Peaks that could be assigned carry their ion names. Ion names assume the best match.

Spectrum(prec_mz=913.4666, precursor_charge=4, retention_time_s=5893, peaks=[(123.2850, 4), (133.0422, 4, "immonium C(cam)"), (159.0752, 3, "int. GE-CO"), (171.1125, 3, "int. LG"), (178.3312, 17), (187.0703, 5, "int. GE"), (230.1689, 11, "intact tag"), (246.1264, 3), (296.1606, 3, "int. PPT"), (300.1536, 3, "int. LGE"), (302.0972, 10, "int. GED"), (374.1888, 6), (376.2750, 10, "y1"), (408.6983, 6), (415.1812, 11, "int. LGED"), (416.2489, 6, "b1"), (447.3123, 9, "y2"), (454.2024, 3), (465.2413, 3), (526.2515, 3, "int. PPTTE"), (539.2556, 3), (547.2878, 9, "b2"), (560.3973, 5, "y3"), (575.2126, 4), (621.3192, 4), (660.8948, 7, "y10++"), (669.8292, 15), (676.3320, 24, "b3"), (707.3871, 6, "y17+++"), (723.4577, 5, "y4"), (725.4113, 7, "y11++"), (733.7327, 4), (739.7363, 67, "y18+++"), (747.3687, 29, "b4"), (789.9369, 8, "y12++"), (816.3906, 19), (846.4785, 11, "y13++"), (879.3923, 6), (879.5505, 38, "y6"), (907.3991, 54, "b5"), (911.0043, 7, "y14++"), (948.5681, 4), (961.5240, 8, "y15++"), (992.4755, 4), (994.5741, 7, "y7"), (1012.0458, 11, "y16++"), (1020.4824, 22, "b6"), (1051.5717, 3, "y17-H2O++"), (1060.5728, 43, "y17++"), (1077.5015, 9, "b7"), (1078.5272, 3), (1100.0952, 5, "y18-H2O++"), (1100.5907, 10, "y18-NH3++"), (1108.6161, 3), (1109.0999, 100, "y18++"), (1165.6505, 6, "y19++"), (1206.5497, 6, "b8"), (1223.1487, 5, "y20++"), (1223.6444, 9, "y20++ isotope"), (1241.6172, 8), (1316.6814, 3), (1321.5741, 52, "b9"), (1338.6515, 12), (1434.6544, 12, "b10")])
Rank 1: (tmt)-WMEAC(cam)LGEDLPPTTELEEGLRN(deam)GVYLAK(tmt)
Posterior probability: 98%
Mods: a TMT 6/10/11-plex tag on the N-terminus, carbamidomethylation on C5, deamidation on N22 and a TMT 6/10/11-plex tag on K28
Molecular formula: C156[13C]8H258N36[15N]2O51S2
Calculated mass: 3649.8414 Da
Matched intensity: 83%
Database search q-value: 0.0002
Source protein: Ras GTPase-activating-like protein IQGAP1 (IQGAP1, P46940)
Location: 53-80
Taxon: Homo sapiens
Observed mass: 3649.837 Da
Order not fixed by the main ion series: G19-R21, G23-V24

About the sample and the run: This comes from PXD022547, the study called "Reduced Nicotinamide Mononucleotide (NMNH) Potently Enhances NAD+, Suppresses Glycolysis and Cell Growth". Sample organism: Homo sapiens. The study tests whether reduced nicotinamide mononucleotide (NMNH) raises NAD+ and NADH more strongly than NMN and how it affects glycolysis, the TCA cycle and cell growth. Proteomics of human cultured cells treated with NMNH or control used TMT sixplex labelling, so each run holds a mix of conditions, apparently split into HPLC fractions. Recorded for this sample: material: cultured cells. Digested with trypsin. The peptide ions were fragmented by HCD; the mass spectrometer was Orbitrap Fusion Lumos.